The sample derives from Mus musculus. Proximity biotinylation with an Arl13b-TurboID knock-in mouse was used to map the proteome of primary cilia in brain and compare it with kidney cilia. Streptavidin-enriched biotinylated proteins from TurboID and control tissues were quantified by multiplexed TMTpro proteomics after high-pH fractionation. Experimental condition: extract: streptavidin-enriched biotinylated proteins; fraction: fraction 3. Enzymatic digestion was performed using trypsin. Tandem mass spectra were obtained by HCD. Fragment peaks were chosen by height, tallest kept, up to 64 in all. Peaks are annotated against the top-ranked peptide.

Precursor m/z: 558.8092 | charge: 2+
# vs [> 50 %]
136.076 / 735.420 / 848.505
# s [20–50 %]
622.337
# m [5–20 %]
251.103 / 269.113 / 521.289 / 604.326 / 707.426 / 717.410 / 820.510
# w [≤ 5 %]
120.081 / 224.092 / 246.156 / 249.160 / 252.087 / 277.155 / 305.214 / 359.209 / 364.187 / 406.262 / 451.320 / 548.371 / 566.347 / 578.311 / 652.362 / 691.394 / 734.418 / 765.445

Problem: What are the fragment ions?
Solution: y2 +YS at 269.11, b1 +[TMTpro]-T at 406.26, b2 +D at 521.29, b3 +T at 622.34, b4 +L at 735.42, b5 +L at 848.51, y2-H2O at 251.10, y3-H2O at 364.19, b3-H2O at 604.33, b4-H2O at 717.41, a4 at 707.43, a5 at 820.51, internal-LY-CO at 249.16, internal-LY at 277.16, Imm-Y at 136.08, tag ion at 305.21

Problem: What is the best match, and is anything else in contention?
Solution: [TMTpro]-TDTLLYS
How sure: 98%

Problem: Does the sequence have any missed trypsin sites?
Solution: Missed cleavages: none.

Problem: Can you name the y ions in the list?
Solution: y2.